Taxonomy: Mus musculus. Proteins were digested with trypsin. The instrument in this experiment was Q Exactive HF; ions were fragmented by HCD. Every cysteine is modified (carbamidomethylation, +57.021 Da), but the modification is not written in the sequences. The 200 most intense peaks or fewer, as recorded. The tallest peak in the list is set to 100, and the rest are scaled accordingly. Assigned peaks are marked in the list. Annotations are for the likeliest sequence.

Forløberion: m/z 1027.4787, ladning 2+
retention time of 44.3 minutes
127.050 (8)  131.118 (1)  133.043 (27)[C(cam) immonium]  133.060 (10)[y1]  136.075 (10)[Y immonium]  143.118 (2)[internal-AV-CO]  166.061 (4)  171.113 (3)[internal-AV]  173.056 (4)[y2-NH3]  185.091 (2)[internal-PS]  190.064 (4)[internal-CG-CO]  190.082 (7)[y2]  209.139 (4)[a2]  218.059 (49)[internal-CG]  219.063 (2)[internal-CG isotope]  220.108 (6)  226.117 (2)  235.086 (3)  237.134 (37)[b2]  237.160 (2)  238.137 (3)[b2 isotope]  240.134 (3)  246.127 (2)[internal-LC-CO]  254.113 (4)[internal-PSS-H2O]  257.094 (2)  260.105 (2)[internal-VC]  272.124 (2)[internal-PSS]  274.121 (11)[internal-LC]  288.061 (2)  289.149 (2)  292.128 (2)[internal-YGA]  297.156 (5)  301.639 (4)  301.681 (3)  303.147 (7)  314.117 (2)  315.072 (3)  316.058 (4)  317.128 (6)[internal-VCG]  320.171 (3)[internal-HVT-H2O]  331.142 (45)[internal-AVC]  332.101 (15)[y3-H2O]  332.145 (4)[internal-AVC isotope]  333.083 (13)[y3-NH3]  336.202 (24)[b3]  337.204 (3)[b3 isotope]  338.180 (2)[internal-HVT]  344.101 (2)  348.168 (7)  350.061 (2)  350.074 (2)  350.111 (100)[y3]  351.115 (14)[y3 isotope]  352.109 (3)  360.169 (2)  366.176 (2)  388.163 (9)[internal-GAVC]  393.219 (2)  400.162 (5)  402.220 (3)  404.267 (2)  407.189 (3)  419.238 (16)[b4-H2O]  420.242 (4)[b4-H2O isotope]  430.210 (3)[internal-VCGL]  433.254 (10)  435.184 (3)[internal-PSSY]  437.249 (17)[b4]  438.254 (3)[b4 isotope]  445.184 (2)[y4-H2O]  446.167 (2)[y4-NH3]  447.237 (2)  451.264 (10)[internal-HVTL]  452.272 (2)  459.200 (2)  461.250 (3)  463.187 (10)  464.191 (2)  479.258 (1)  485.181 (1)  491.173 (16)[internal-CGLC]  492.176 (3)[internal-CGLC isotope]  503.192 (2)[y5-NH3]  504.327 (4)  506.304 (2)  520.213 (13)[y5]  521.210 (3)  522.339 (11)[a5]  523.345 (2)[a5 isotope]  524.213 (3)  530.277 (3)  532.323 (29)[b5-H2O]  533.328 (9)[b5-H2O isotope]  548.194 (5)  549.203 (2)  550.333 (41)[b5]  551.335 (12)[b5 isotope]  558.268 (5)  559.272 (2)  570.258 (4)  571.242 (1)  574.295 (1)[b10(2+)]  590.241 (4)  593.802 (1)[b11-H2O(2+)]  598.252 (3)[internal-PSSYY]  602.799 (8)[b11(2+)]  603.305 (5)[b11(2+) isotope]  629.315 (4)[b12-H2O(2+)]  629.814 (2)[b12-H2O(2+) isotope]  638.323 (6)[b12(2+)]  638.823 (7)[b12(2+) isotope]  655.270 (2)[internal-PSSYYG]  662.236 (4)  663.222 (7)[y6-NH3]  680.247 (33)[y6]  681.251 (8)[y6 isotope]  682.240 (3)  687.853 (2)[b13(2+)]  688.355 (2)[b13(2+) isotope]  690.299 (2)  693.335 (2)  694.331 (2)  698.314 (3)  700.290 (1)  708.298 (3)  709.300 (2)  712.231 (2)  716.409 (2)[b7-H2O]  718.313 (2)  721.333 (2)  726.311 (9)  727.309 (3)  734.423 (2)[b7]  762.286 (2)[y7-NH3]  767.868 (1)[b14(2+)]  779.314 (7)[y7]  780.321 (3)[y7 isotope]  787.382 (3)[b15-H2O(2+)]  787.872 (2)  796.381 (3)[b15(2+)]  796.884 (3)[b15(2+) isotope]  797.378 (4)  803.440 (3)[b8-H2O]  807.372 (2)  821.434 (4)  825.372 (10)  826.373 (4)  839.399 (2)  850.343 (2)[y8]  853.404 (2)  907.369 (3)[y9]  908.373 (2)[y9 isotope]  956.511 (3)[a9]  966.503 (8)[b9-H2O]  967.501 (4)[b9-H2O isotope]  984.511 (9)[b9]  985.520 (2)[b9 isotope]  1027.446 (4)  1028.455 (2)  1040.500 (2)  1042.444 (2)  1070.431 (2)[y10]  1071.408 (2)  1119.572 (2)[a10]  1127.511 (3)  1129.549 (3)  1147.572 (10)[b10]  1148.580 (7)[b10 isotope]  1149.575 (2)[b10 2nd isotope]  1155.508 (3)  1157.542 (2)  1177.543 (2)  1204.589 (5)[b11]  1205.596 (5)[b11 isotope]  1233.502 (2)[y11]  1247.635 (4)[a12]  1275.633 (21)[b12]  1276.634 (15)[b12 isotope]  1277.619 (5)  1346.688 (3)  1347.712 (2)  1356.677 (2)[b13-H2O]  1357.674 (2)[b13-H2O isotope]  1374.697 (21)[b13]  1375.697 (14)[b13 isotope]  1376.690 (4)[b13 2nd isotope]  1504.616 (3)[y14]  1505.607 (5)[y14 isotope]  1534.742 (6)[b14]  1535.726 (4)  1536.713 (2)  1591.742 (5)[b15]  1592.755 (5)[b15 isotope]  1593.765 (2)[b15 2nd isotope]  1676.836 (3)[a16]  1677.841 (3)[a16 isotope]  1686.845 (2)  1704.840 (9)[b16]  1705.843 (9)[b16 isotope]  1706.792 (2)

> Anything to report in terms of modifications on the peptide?
No, nothing to report.

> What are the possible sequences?
VHVTLPSSYYGAVCGLCGN
Certainty: 0.99

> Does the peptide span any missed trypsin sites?
Missed cleavages: none.